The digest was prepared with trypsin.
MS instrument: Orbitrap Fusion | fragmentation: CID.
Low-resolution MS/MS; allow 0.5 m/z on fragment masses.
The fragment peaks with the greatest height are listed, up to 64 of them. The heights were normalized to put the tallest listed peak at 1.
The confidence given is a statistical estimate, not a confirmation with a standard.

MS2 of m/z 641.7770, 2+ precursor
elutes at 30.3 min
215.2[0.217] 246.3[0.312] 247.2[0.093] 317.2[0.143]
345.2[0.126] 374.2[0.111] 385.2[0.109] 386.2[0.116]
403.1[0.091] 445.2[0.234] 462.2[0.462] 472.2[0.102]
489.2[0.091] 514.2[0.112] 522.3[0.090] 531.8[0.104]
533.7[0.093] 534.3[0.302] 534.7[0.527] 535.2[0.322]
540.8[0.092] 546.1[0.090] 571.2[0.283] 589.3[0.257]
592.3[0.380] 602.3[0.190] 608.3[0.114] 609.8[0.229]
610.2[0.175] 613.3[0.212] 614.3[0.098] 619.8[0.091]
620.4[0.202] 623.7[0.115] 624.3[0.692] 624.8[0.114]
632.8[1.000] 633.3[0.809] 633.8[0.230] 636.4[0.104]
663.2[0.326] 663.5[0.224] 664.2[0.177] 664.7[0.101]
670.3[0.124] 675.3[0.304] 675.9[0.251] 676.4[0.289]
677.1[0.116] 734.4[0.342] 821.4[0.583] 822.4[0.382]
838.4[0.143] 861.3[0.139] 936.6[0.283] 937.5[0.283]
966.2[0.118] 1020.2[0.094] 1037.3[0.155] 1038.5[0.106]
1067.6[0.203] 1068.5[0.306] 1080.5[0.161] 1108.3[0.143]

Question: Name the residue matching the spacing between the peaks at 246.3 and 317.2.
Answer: Observed 70.9, residue mass 71.0, matched to alanine (A).

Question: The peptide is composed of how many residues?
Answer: The peptide has 13 residues.

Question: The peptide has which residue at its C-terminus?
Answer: Arginine (R).

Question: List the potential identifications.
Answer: SGAMDSAAM(+15.99)QAAR
Posterior probability: 0.99
Alternative assignments: none found

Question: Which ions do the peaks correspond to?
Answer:
y2+	246.3
y3+	317.2
y4+	445.2
y5+	592.3
y6+	663.2
y7+	734.4
y8+	821.4
y10+	1067.6
y10++	534.3
b5+	462.2
b7+	620.4
b9+	838.4
b7-H2O+	602.3
precursor-H2O++	632.8
y8+ 13C	822.4

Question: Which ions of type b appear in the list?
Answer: b5, b7 and b9.